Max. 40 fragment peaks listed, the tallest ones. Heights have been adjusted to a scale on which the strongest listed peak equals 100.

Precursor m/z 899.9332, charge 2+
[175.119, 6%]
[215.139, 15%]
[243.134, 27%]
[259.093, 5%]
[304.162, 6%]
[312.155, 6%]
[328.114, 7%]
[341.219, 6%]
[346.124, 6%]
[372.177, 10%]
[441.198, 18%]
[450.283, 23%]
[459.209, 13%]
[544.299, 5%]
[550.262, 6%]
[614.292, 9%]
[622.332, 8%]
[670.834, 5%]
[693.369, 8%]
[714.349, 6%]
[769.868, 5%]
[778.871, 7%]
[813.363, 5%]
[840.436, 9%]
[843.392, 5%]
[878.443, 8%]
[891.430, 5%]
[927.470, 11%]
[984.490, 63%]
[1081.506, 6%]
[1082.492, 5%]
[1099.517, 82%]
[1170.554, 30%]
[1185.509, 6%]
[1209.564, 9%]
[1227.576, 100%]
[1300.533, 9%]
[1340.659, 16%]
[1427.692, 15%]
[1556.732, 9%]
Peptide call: IEESLGAN[Deamidated]GSFAGDKFR
Conf.: near certain
Close rivals: none
Modified residues: deamidation on N8
Chemical formula: C78H119N21O28
Monoisotopic mass: 1797.8533 Da
Precursor mass error: -0.8 ppm
Bond coverage: 14 of 16
Source protein: Enolase (ENO, A0A509AQ68)
Position in protein: 426-442
Order not fixed by the main ion series: G13-D14, K15-F16
Peak labels: 1227.58 (y12), 1099.52 (y10), 984.49 (y9), 1170.55 (y11), 243.13 (b2), 450.28 (y3), 441.20 (b4-H2O), 1340.66 (y13), 215.14 (a2), 1427.69 (y14), 459.21 (b4), 927.47 (y8), 372.18 (b3), 840.44 (y7), 1556.73 (y15), 614.29 (y12^2), 1209.56 (y12-H2O), 622.33 (y5), 693.37 (y6), 778.87 (y15^2), 328.11 (int(EES-H2O)), 550.26 (y10^2), 175.12 (y1), 1081.51 (y10-H2O), 346.12 (int(EES)), 714.35 (y14^2), 769.87 (y15-H2O^2), 843.39 (y16^2), 670.83 (y13^2), 259.09 (int(EE)), 1082.49 (y10-NH3)

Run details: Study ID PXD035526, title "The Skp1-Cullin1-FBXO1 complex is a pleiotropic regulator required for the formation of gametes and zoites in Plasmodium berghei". Origin (species): Plasmodium berghei anka. Sample conditions: strain: ANKA; extract: anti-HA co-immunoprecipitation.